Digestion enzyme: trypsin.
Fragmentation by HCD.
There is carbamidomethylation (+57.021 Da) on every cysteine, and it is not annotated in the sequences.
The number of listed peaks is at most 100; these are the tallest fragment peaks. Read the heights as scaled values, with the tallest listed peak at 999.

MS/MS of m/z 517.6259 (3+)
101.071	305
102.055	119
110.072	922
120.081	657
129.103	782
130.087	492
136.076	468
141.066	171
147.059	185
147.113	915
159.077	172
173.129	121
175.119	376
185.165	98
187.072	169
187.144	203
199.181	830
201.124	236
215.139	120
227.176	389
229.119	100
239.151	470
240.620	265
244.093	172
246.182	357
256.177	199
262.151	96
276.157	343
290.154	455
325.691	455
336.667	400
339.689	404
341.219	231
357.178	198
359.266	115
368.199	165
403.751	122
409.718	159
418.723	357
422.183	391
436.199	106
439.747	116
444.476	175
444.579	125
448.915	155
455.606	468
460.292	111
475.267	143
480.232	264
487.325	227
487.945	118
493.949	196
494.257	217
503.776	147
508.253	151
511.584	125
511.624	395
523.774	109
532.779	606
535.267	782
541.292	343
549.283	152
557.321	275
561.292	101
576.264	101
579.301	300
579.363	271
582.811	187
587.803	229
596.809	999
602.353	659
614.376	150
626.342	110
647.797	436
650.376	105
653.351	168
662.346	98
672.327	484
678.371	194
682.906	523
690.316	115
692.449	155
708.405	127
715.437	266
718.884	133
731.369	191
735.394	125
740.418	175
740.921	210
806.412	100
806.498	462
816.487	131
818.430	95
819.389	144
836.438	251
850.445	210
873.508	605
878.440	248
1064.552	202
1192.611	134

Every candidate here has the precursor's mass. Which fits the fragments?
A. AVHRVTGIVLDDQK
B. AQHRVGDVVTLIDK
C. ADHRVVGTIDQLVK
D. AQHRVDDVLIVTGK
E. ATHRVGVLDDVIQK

Pick C, ADHRVVGTIDQLVK. Totals of matched b and y ions: 2 for A, 2 for B, 28 for C, 2 for D and 7 for E.

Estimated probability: 99%
Fragment matches: 596.809 b11(2+), 110.072 imm(H), 147.113 y1, 129.103 y1-H2O, 602.353 y5, 532.779 b10(2+), 873.508 y8, 682.906 y12(2+), 130.087 y1-NH3, 455.606 y12(3+), 290.154 b5(2+), 339.689 b6(2+), 511.624 parent-H2O(3+), 418.723 b8(2+), 246.182 y2, 101.071 imm(Q), 579.301 b5, 715.437 y6, 240.620 b4(2+), 480.232 b4, 836.438 b8, 201.124 internal ID-CO, 341.219 internal QLV, 587.803 b11-H2O(2+), 487.325 y4, 740.921 y13(2+) iso1, 187.144 internal TI-CO, 1064.552 b10, 256.177 internal RV, 357.178 internal IDQ, 493.949 y13(3+), 678.371 b6, 740.418 y13(2+), 244.093 internal DQ, 159.077 a2, 187.072 b2, 653.351 b12(2+), 368.199 b7(2+), 409.718 b8-H2O(2+), 614.376 y11(2+), 475.267 b9(2+), 1192.611 b11, 816.487 y7, 735.394 b7, 215.139 internal TI, 359.266 y3, 523.774 b10-H2O(2+), 650.376 a6, 561.292 b5-H2O, 229.119 internal ID, 818.430 b8-H2O